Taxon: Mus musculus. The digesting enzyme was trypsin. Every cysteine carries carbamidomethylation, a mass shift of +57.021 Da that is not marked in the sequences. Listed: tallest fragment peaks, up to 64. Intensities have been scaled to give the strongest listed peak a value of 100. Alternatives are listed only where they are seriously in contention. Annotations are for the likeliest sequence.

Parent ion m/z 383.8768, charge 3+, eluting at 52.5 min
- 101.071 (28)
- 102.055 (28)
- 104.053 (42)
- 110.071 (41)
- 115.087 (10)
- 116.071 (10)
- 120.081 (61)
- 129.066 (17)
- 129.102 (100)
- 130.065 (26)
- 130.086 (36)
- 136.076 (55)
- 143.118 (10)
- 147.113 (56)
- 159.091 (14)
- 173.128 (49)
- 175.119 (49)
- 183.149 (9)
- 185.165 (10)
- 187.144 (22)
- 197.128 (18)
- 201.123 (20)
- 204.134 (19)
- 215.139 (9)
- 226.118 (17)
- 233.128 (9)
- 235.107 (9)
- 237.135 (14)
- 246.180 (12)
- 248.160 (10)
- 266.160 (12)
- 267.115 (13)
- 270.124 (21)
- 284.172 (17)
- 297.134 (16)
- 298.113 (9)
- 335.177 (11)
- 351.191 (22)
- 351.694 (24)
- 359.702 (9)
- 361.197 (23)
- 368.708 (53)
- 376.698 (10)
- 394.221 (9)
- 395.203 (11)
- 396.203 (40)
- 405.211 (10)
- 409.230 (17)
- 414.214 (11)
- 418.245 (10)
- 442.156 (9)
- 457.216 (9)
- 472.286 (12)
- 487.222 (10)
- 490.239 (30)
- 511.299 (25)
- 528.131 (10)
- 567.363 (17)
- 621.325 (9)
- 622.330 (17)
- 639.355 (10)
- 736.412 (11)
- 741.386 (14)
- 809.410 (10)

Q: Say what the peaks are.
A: 147.11 [y1 +K], 284.17 [y2 +H], 511.30 [y4 +VQ], 639.36 [y5 +Q], 736.41 [y6 +P], 368.71 [y6++], 418.25 [y7++ +V], 414.21 [b3 +QWV], 129.10 [y1-H2O], 130.09 [y1-NH3], 266.16 [y2-H2O], 394.22 [y3-H2O], 395.20 [y3-NH3], 622.33 [y5-NH3], 297.13 [b2-H2O], 396.20 [b3-H2O], 101.07 [a1], 110.07 [Imm-H], 159.09 [Imm-W]

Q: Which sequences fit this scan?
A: QWVPQVQHK [99%]

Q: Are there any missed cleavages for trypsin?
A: None were missed.

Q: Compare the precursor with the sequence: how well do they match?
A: Theoretical m/z = 383.8770, thus error = -0.4 ppm.

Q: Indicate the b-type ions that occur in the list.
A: b3.